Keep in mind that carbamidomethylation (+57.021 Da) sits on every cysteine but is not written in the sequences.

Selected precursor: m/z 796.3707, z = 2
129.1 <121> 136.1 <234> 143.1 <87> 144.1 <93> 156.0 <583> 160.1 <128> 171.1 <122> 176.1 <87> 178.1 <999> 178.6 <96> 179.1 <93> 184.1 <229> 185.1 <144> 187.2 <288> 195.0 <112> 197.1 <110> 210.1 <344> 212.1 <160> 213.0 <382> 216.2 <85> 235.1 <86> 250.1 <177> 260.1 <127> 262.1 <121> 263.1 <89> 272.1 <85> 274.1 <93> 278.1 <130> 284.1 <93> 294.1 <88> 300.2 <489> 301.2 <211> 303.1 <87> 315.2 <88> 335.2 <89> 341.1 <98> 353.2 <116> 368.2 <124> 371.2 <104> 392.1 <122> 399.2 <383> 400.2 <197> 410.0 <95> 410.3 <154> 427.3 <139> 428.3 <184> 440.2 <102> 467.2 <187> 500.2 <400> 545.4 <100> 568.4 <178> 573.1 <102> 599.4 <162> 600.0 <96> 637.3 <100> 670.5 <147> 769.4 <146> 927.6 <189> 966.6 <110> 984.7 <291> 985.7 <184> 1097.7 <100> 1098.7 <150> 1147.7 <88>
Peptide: GSGENYGGTVAVTVSGH
Conf.: 99%
Other contenders: none close
Elemental formula: C66H102N20O26
Cleavage: one end was not made by the enzyme
Stretches of unproven order: G1-N5, G8-T9
Assignments: 136.1 -> Imm-Y; 156.0 -> y1; 184.1 -> b3-H2O; 213.0 -> y2; 300.2 -> y3; 303.1 -> a4; 399.2 -> y4; 427.3 -> b5-H2O; 428.3 -> b5-NH3; 500.2 -> y5; 599.4 -> y6; 637.3 -> a7; 670.5 -> y7; 769.4 -> y8; 927.6 -> y10; 984.7 -> y11; 985.7 -> y11 isotope; 1147.7 -> y12

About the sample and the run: The digestion used trypsin. Fragmentation was done with HCD. Fragment m/z values are accurate only to about 0.5.